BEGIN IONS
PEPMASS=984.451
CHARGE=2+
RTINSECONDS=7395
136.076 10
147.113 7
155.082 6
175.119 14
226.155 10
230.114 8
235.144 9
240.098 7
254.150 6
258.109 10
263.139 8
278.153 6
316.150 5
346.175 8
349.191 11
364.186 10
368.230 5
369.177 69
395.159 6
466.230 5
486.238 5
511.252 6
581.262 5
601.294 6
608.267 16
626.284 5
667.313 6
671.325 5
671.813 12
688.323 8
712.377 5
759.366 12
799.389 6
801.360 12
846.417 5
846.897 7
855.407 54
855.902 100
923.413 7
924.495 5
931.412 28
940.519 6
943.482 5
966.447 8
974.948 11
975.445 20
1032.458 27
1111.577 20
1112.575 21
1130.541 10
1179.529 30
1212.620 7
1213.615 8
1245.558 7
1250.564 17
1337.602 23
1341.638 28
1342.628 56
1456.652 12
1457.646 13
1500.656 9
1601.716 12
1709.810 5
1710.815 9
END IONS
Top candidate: QEPGVDPN[Deamidated]STTETYVAMK (secure, 98%)
Modified residues: deamidation on N8
Formula: C83H130N20O33S
Theoretical neutral mass: 1966.8830 Da
Intensity explained: 49%
Backbone bonds with an ion: 9 of 17
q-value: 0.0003
Observed mass: 1966.887 Da
Annotated peaks: 136.076 [Y immonium] | 147.113 [y1] | 230.114 [a2] | 240.098 [b2-H2O] | 254.150 [PGV internal] | 258.109 [b2] | 278.153 [y2] | 346.175 [TYV-H2O internal] | 349.191 [y3] | 364.186 [TYV internal] | 369.177 [PGVD internal] | 395.159 [b4-NH3] | 466.230 [PGVDP internal] | 511.252 [b5] | 581.262 [PGVDPN[Deamidated] internal] | 608.267 [b6-H2O] | 626.284 [b6] | 671.813 [y12 2+] | 712.377 [y6] | 846.897 [y16-H2O 2+] | 855.902 [y16 2+] | 975.445 [precursor-H2O 2+] | 1130.541 [y10] | 1245.558 [y11] | 1342.628 [y12] | 1457.646 [y13] | 1601.716 [b15-H2O]

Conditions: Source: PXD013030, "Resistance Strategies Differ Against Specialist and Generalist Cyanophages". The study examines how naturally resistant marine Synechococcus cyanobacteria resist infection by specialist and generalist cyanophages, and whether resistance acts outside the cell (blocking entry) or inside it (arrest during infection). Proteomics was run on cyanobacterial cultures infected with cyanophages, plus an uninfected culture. Sample details: organism: Synechococcus; treatment: cyanophage infection. The proteins had been digested by trypsin. Instrument: Q Exactive; fragmentation: HCD.